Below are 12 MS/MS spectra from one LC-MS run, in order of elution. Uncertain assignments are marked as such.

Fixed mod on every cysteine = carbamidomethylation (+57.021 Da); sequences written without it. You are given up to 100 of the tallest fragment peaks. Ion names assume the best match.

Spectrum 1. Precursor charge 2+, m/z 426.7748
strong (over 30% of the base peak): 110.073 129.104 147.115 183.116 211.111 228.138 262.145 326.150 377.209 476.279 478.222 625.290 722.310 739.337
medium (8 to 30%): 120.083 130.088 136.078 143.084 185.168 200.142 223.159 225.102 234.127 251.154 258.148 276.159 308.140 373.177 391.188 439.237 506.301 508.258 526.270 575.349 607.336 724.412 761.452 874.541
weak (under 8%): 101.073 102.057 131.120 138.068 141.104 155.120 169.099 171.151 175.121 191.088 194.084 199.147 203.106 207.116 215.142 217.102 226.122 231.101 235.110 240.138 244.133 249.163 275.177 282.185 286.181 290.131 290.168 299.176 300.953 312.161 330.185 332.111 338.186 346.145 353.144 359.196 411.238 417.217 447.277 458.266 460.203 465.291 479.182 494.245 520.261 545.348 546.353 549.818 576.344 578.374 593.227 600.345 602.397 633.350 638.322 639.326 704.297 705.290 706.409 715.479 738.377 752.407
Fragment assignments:
immonium Q 101.073
immonium H 110.073
y1-H2O+ 129.104
y1-NH3+ 130.088
y1+ 147.115
a2+ 223.159
b2+ 251.154
y2-NH3+ 258.148
y2+ 275.177
b4-H2O+ 447.277
b4+ 465.291
b5+ 578.374
y5+ 602.397
y6+ 715.479
Peptide call: HLTLIQK (confidence 90%)
Likely interfering peptide: LNFSEDK, 2+, precursor 426.72. Ions: b2+ 228.138, y2+ 262.145, y3+ 391.188, y4+ 478.222, y5+ 625.290, y6+ 739.337

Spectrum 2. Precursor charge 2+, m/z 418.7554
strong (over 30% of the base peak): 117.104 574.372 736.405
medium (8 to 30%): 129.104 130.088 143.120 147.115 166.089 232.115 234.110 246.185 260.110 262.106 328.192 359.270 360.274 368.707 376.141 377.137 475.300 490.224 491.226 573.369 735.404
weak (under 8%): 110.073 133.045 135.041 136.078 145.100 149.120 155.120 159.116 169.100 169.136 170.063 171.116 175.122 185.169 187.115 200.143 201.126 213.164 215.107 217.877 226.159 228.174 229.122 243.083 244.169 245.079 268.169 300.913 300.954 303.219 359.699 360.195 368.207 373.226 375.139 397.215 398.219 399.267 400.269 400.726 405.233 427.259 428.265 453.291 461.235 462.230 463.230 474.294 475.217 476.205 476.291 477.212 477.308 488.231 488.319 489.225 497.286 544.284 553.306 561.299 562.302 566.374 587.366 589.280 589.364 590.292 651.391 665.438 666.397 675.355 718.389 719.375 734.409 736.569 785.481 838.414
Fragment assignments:
y1-H2O+ 129.104
y1-NH3+ 130.088
immonium Y 136.078
y1+ 147.115
b2+ 200.143
y2-H2O+ 228.174
y2+ 246.185
y3+ 359.270
y4+ 474.294
Peptide call: KAYDIVK (confidence 85%)

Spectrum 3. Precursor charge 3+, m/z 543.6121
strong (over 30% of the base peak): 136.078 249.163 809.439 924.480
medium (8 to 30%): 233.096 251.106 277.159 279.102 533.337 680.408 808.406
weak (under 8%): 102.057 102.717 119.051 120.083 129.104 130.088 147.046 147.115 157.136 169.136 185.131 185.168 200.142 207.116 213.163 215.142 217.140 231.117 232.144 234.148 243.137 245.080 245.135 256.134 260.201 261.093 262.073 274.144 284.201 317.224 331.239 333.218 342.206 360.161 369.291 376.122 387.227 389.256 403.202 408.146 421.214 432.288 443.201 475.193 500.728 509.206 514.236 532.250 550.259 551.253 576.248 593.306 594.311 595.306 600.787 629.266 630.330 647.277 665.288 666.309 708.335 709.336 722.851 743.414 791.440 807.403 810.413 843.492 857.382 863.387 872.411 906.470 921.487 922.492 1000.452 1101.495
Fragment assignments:
immonium E 102.057
a2+ 157.136
b2+ 185.131
y3+ 389.256
y8++ 500.728
y9++ 551.253
y10++ 600.787
y11++ 666.309
y12++ 722.851
y7+ 863.387
y8+ 1000.452
y9+ 1101.495
Peptide call: AILMVTHDDEDLTR (confidence 90%)
Likely interfering peptide: YDEFTTALK, 2+, precursor 544.28. Ions: y1+ 147.115, y2+ 260.201, b2+ 279.102, y3+ 331.239, b3+ 408.146, y4+ 432.288, y5+ 533.337, y6+ 680.408, y8+ 924.480

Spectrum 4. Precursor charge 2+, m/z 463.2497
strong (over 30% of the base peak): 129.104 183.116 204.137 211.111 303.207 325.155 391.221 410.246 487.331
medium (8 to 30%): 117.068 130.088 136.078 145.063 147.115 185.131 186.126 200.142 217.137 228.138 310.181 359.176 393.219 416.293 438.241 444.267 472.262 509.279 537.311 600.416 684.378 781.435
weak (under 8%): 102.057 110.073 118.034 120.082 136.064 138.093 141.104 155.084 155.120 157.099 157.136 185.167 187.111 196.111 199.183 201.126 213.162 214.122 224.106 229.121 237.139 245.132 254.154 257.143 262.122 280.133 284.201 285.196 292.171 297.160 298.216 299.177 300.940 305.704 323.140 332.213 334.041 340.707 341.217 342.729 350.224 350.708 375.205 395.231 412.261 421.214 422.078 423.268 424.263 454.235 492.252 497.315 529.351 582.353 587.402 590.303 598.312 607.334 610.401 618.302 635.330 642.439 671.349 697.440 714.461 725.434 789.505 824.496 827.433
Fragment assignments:
a2+ 117.068
immonium F 120.082
y1-H2O+ 129.104
y1-NH3+ 130.088
immonium Y 136.078
b2+ 145.063
y1+ 147.115
a3+ 214.122
b3-H2O+ 224.106
y2-H2O+ 292.171
y2+ 310.181
int PFN 359.176
y6++ 391.221
y3+ 423.268
int PFNI 472.262
y4+ 537.311
b6-H2O+ 598.312
int PFNIY 635.330
y5+ 684.378
y6+ 781.435
Peptide call: GSPFNIYK (confidence 99%)

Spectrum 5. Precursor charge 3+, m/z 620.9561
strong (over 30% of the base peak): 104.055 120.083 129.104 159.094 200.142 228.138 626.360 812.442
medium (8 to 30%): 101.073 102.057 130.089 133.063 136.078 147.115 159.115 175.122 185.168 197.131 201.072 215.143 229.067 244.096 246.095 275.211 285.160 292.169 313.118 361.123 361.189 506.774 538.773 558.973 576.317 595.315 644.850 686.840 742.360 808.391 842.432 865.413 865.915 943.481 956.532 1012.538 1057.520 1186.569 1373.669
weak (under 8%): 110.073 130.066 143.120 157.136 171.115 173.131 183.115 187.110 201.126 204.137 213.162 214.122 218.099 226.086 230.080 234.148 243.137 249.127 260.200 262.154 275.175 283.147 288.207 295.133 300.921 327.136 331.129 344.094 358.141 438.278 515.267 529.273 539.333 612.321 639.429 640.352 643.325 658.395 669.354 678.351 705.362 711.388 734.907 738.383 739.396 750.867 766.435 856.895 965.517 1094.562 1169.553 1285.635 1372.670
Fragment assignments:
immonium Q 101.073
immonium E 102.057
immonium M 104.055
y1-H2O+ 129.104
y1-NH3+ 130.089
immonium Y 136.078
y1+ 147.115
immonium W 159.094
a2+ 218.099
b2-NH3+ 229.067
b2+ 246.095
y2+ 275.211
int DQS-H2O 313.118
int DQS 331.129
b3-NH3+ 344.094
int NDQ 358.141
b3+ 361.123
y3+ 438.278
y8++ 529.273
y4+ 539.333
y5+ 626.360
y10++ 643.325
y11++ 686.840
y12-NH3++ 742.360
y12++ 750.867
y13++ 808.391
y6+ 812.442
y14-NH3++ 856.895
y14++ 865.413
y14++ isotope 865.915
y7+ 943.481
y8+ 1057.520
y9-NH3+ 1169.553
y9+ 1186.569
y10+ 1285.635
y11+ 1372.670
y11+ isotope 1373.669
Peptide call: MNDQSVENMWSTYKK (confidence 99%)
Likely interfering peptide: NIGIMAHIDAGK, 2+, precursor 620.34. Ions: y2+ 204.137, b2+ 228.138, y3+ 275.175, b3+ 285.160, y6+ 640.352, y7+ 711.388, y8+ 842.432, y10+ 1012.538

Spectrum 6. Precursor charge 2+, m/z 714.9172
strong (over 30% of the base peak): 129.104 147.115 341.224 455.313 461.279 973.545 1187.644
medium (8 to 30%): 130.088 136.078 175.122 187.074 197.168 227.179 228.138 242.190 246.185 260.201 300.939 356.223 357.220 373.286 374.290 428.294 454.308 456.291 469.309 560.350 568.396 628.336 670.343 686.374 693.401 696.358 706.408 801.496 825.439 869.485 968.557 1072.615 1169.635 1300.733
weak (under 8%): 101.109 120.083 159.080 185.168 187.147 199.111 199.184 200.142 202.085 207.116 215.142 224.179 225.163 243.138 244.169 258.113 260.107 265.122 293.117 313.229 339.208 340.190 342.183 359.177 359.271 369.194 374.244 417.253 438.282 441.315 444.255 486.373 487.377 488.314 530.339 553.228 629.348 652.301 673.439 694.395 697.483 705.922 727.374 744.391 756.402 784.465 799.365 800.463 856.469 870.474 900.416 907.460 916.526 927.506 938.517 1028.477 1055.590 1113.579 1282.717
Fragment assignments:
a1+ 101.109
y1-H2O+ 129.104
y1-NH3+ 130.088
y1+ 147.115
b2-H2O+ 224.179
b2-NH3+ 225.163
b2+ 242.190
y2+ 260.201
b3-H2O+ 339.208
b3-NH3+ 340.190
int QLV 341.224
b3+ 357.220
y3+ 374.244
a4+ 428.294
b4-H2O+ 438.282
y4-NH3+ 444.255
b4+ 456.291
y4+ 461.279
y5+ 560.350
b6+ 628.336
y6+ 673.439
precursor-NH3++ 706.408
b7+ 756.402
y7-NH3+ 784.465
y7+ 801.496
b8+ 869.485
y8+ 916.526
b9+ 968.557
y9+ 973.545
b10+ 1055.590
y10+ 1072.615
b11+ 1169.635
y11+ 1187.644
b12+ 1282.717
y12+ 1300.733
Peptide call: KLDVGDQLVSNLK (confidence 99%)

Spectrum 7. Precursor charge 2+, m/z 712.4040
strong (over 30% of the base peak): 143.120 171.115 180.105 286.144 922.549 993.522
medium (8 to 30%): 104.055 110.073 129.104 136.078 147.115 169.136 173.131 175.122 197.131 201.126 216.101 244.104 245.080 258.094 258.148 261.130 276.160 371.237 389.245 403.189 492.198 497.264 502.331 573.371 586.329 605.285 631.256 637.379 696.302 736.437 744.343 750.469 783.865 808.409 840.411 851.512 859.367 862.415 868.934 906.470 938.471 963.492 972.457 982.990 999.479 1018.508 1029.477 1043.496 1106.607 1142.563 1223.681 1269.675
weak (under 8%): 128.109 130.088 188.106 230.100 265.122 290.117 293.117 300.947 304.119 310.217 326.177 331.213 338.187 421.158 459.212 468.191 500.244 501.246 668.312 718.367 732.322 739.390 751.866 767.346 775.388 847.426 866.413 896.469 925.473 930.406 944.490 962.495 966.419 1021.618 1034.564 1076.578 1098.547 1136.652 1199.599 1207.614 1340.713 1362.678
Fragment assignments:
immonium Y 136.078
a2+ 173.131
y1+ 175.122
b2+ 201.126
y2+ 338.187
b4+ 403.189
y5+ 637.379
y6+ 750.469
y7+ 851.512
y8+ 922.549
y9+ 1021.618
y10+ 1136.652
y11+ 1223.681
Peptide call: VTSDVATLSIVYR (confidence 90%)
Likely interfering peptide: VADIGSDHAYLPCYAIIEK, 3+, precursor 712.37. Ions: y1+ 147.115, b2+ 171.115, y2+ 276.160, b3+ 286.144, y3+ 389.245, y4+ 502.331, y5+ 573.371, y6+ 736.437, b9+ 866.413, y7+ 896.469, y8+ 993.522, b10+ 1029.477, y9+ 1106.607, b11+ 1142.563, y10+ 1269.675, y11+ 1340.713

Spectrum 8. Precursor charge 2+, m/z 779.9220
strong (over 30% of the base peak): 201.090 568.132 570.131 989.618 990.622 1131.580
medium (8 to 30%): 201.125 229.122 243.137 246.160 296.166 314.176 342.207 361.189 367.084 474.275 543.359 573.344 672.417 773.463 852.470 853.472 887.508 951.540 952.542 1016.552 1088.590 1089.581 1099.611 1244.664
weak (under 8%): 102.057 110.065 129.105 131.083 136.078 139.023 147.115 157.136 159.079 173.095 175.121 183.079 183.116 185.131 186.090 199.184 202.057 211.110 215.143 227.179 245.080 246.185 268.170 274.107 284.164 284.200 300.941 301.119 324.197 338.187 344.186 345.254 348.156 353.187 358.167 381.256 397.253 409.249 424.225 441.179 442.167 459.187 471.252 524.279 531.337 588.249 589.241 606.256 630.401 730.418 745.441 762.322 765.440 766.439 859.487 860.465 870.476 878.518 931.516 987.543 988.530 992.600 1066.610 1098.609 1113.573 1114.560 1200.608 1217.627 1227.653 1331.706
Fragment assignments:
a1+ 102.057
y1-H2O+ 129.105
y1+ 147.115
a2+ 201.125
b2-H2O+ 211.110
b2+ 229.122
y2+ 246.185
b3-H2O+ 324.197
b3+ 342.207
y3+ 345.254
b4+ 471.252
y4+ 531.337
y5+ 630.401
y6+ 745.441
y7+ 859.487
y9+ 987.543
y10+ 1088.590
y11-NH3+ 1200.608
y11+ 1217.627
Peptide call: EVLETGANDVWVVK (confidence 90%)
Likely interfering peptide: EALLDENTVVLDAR, 2+, precursor 779.42. Ions: y1+ 175.121, b2+ 201.090, y2+ 246.160, b3+ 314.176, y3+ 361.189, y4+ 474.275, y5+ 573.344, y6+ 672.417, y7+ 773.463, y8+ 887.508, y9+ 1016.552, y10+ 1131.580, y11+ 1244.664

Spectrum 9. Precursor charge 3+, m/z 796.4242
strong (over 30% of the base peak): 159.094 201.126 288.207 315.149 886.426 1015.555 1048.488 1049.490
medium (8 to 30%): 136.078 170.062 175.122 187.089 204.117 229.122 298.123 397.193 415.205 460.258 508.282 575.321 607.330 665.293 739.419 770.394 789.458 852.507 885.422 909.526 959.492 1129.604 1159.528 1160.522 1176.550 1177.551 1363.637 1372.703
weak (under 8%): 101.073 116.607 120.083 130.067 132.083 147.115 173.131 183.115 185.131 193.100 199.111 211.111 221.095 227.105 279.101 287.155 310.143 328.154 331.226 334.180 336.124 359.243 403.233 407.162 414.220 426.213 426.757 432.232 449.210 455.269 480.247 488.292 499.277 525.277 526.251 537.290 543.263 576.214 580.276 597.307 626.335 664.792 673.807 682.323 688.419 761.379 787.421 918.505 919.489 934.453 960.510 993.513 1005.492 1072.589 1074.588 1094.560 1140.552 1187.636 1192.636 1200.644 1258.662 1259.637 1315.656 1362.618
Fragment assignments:
immonium Y 136.078
y1+ 175.122
y2+ 288.207
int PET-H2O 310.143
int PET 328.154
int LGY 334.180
int GYD 336.124
y3+ 359.243
int GYDA 407.162
b4+ 426.213
b8++ 426.757
int LGYD 449.210
b9++ 455.269
y4+ 488.292
y9-H2O++ 499.277
y9++ 508.282
y5+ 575.321
b6+ 626.335
b7+ 739.419
y7+ 789.458
b8+ 852.507
b9+ 909.526
y8+ 918.505
y9+ 1015.555
b10+ 1072.589
y10+ 1129.604
b11+ 1187.636
y11+ 1200.644
b12+ 1258.662
y12+ 1315.656
b13+ 1372.703
Peptide call: GRPDVTILGYDANPETLSEALR (confidence 99%)
Likely interfering peptide: EVWQYDYFGDLR, 2+, precursor 795.88. Ions: b2+ 229.122, y3+ 403.233, b3+ 415.205, y4+ 460.258, b4+ 543.263, y5+ 607.330, y6+ 770.394, y7+ 885.422, y8+ 1048.488, y9+ 1176.550

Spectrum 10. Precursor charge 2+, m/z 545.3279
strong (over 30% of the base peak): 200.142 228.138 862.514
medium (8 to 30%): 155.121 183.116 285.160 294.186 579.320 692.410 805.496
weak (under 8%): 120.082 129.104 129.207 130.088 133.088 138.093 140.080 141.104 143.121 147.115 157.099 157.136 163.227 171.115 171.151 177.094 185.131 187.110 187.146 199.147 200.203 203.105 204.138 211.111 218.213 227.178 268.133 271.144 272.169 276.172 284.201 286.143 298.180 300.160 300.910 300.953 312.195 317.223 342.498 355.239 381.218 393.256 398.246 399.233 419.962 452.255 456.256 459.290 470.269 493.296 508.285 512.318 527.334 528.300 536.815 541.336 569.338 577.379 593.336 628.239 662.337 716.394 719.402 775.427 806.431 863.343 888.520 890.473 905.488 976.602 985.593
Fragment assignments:
immonium F 120.082
y1-H2O+ 129.104
y1-NH3+ 130.088
int LG-CO 143.121
y1+ 147.115
int LA-CO 157.136
int LG 171.115
int LA 185.131
a2+ 200.142
b2-NH3+ 211.111
int LL 227.178
b2+ 228.138
b3-NH3+ 268.133
y2-H2O+ 276.172
int LGL 284.201
b3+ 285.160
int ADV 286.143
y2+ 294.186
int LAD 300.160
int GLLA 355.239
b4-NH3+ 381.218
y3+ 393.256
b4+ 398.246
int LADV 399.233
y4+ 508.285
precursor-NH3++ 536.815
y5+ 579.320
y6+ 692.410
y7+ 805.496
y8+ 862.514
Peptide call: NLGLLADVFK (confidence 99%)

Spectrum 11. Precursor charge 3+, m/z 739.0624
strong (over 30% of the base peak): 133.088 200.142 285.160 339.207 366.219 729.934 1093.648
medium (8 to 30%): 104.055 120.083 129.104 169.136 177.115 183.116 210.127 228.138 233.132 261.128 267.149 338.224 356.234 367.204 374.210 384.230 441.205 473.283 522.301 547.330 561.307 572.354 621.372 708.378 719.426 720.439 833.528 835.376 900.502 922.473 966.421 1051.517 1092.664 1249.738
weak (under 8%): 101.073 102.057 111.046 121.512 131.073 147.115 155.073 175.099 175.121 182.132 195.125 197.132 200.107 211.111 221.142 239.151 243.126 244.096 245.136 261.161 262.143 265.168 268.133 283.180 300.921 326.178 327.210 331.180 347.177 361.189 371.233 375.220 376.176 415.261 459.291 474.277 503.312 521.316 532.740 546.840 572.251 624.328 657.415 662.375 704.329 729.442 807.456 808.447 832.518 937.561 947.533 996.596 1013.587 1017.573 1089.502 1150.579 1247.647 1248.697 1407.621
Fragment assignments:
immonium E 102.057
immonium F 120.083
y1+ 175.121
a3+ 228.138
y7+ 657.415
y9+ 900.502
y10+ 1013.587
b11+ 1089.502
Peptide call: TPGFSGADLENLLNEGALVAAR (confidence 60%)
Likely interfering peptide: QVGVPYIVVFLNK, 2+, precursor 738.45. Ions: y1+ 147.115, y2+ 261.161, b3+ 285.160, b4+ 384.230, y4+ 521.316, y9+ 1092.664

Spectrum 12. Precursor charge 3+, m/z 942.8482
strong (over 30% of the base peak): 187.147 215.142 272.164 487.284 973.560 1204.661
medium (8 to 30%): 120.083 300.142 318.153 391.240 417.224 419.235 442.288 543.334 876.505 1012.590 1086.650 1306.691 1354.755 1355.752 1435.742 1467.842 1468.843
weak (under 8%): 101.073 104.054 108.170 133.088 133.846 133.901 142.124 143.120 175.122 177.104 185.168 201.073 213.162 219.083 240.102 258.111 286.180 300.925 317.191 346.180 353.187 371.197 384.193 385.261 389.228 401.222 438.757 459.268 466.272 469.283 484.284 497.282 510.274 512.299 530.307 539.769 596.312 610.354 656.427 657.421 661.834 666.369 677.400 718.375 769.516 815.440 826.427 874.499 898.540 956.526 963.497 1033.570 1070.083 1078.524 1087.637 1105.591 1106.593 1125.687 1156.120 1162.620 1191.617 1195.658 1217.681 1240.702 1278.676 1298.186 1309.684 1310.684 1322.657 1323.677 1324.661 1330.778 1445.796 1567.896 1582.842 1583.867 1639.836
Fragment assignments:
immonium M 104.054
immonium F 120.083
y1+ 175.122
a2+ 187.147
b2+ 215.142
b3+ 272.164
int FPT 346.180
int PTAN 384.193
a4+ 391.240
b4-H2O+ 401.222
b4+ 419.235
y8++ 438.757
y9++ 487.284
int PTANI 497.282
y4+ 510.274
y6+ 666.369
y8+ 876.505
y9-NH3+ 956.526
y9+ 973.560
y19++ 1070.083
y10+ 1086.650
y20++ 1105.591
y21++ 1156.120
y22-H2O++ 1195.658
y22++ 1204.661
y11+ 1217.681
y24-NH3++ 1298.186
y24++ 1306.691
y12+ 1330.778
y25-NH3++ 1354.755
y13+ 1445.796
y14+ 1582.842
Peptide call: TIGFPTANILTDHDLMLPPIGVYATR (confidence 99%)
Likely interfering peptide: MSVVINDLNEIITGPLR, 2+, precursor 942.53. Ions: b2+ 219.083, b3+ 318.153, y3+ 385.261, b4+ 417.224, b5+ 530.307, y5+ 543.334, y9+ 1012.590, y11+ 1240.702, y13+ 1467.842

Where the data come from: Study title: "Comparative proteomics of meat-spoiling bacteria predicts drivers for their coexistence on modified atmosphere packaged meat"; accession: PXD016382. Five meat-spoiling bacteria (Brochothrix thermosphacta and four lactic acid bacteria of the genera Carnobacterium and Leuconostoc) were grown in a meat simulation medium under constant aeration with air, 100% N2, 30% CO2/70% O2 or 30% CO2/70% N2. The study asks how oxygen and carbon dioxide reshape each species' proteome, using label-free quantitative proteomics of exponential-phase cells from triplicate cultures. Sample conditions: material: bacterial cells; medium: meat simulation medium; time: exponential growth phase. Enzymatic digestion was performed using trypsin. Precursors were fragmented using HCD; instrument: Q Exactive HF-X.